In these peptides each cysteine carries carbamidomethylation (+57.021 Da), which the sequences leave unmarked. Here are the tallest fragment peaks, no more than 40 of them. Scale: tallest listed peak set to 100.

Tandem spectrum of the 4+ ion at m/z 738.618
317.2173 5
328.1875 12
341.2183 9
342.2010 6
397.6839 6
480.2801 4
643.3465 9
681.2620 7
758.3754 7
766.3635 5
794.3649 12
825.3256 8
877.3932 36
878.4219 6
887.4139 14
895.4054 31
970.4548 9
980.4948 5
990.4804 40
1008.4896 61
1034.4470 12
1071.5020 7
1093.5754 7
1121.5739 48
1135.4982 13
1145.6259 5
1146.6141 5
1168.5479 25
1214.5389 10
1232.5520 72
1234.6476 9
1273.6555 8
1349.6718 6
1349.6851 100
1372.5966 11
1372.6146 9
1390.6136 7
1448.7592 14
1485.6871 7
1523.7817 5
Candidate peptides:
1. DYHHQLTLILDVLGTPTM(ox)EDYYGIK - 0.99
Modifications: oxidation on M18
Calculated mass: 2950.4423 Da
Share of listed intensity explained: 91%
Backbone bonds with an ion: 17 of 24
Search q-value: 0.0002
Precursor neutral mass: 2950.443 Da
Fragment annotation: {"317.2173": "y3", "480.2801": "y4", "643.3465": "y5", "758.3754": "y6", "887.4139": "y7", "1034.4470": "y8", "1135.4982": "y9", "1232.5520": "y10", "1390.6136": "y12", "681.2620": "b5", "794.3649": "b6", "397.6839": "b6++", "895.4054": "b7", "1008.4896": "b8", "1121.5739": "b9", "1234.6476": "b10", "1349.6851": "b11", "1448.7592": "b12", "970.4548": "y8-CH4SO", "1071.5020": "y9-CH4SO", "1168.5479": "y10-CH4SO", "1214.5389": "y10-H2O", "1372.6146": "y12-H2O", "1485.6871": "y13-H2O", "877.3932": "b7-H2O", "990.4804": "b8-H2O", "766.3635": "a6", "980.4948": "a8", "1093.5754": "a9", "328.1875": "int. LDV", "342.2010": "int. ILD"}

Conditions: Taxon: Sordaria macrospora. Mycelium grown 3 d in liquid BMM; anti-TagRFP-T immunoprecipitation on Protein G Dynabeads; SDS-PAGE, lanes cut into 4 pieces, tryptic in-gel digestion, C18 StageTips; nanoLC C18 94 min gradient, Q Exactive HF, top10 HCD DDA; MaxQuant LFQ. Sample conditions: material: mycelium; medium: biomalt maize medium (BMM), liquid; time: 3 days growth; extract: anti-TagRFP-T pulldown, in-gel tryptic digest. The sample was digested using trypsin. Spectra from Q Exactive HF. Multiply charged fragments may be listed at their singly charged m/z, since the data were charge-deconvoluted.